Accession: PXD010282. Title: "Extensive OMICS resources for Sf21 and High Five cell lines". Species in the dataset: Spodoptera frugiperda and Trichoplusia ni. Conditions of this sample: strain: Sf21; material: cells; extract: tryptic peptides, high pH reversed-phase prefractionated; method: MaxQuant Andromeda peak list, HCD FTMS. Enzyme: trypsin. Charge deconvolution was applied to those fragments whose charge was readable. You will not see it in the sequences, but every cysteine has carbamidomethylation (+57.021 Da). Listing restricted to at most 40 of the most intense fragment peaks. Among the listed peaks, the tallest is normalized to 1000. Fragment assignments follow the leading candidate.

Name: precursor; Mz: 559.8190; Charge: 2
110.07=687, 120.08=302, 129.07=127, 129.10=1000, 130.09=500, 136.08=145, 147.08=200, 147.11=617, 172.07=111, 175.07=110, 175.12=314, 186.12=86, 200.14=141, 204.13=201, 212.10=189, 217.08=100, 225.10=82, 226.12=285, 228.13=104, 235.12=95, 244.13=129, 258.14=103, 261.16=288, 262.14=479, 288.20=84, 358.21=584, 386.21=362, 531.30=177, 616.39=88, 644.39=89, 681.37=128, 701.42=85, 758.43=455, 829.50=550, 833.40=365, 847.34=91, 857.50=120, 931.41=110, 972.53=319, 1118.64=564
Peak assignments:
y_1	147.11
y_2	262.14
b_2	228.13
b_4	531.30
b_5	644.39
b_6	758.43
b_7	857.50
b_8	972.53
y_1-H2O	129.10
y_1-NH3	130.09
y_2-H2O	244.13
a_2	200.14
a_5	616.39
a_7	829.50
p	1118.64
imm F	120.08
Putative peptide: NLRFLNVN[Deamidated]K
Match probability: 0.75
Other contenders: none in contention